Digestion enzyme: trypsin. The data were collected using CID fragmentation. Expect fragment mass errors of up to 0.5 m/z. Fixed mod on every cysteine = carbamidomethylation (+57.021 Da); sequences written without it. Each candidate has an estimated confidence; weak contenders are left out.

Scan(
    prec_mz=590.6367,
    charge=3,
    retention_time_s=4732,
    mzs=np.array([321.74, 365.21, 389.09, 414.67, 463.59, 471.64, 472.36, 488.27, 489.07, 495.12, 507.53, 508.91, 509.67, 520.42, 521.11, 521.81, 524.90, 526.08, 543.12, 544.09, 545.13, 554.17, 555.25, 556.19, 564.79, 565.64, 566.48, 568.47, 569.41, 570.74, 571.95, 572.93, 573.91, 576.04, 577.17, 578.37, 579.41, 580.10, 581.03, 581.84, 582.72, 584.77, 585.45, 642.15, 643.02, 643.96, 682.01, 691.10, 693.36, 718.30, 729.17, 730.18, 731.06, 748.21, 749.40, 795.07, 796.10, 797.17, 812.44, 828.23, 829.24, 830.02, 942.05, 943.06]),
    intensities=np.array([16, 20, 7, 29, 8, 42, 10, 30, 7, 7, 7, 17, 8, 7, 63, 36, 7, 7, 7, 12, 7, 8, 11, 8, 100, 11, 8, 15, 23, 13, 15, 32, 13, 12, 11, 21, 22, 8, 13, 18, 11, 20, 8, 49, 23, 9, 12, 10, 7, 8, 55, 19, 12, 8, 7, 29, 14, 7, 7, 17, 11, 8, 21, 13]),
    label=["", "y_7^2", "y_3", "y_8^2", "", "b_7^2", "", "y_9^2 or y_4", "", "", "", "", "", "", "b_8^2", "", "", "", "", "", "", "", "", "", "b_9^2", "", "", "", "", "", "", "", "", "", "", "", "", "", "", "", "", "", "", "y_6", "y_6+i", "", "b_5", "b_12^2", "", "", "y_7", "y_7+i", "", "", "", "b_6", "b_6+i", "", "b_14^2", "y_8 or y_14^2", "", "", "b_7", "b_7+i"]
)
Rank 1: NCYFPLFVSPGVLEK
Confidence: high, 99%
Molecular formula: C84H124N18O22S
Theoretical neutral mass: 1768.8858 Da
Error: +1.4 ppm
Explained intensity: 51%
Cleavages seen: 7 of 14
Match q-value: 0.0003
Neutral mass: 1768.888 Da